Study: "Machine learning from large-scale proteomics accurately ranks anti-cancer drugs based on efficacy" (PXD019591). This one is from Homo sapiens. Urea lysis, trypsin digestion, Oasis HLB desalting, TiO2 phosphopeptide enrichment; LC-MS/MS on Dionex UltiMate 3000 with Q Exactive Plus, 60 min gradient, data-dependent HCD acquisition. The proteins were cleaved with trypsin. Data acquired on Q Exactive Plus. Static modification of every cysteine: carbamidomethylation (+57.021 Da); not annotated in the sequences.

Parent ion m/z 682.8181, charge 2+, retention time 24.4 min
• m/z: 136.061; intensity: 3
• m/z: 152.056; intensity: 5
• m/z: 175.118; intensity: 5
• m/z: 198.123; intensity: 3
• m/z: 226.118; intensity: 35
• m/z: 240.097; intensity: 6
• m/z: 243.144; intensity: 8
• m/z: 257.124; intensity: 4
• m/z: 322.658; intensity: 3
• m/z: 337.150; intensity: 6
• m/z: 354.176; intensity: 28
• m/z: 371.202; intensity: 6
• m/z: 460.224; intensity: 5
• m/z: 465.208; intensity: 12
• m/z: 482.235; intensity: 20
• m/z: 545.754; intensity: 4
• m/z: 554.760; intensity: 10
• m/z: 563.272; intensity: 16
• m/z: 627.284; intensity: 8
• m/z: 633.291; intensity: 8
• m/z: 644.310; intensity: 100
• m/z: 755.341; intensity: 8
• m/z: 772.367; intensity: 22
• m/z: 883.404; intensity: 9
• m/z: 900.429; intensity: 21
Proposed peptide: [Gln->pyro-Glu]-QQPQQQPSGNNR (confidence 0.99)
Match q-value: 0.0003; Protein match: Nucleoporin NUP42 (NUP42, O15504); Position in protein: 33-44; Protein's organism: Homo sapiens; Residues the ladder does not order: Q1-Q2, P7-S8, G9-N11
Marked peaks: [(175.118, "y1"), (198.123, "internal-QP-CO"), (226.118, "internal-QP"), (240.097, "b2"), (257.124, "internal-QQ"), (322.658, "y6(2+)"), (337.150, "b3"), (354.176, "internal-QPQ"), (460.224, "y4"), (465.208, "b4"), (482.235, "internal-QPQQ"), (554.760, "y10-NH3(2+)"), (563.272, "y10(2+)"), (627.284, "y6-NH3"), (644.310, "y6"), (755.341, "y7-NH3"), (772.367, "y7"), (883.404, "y8-NH3"), (900.429, "y8")]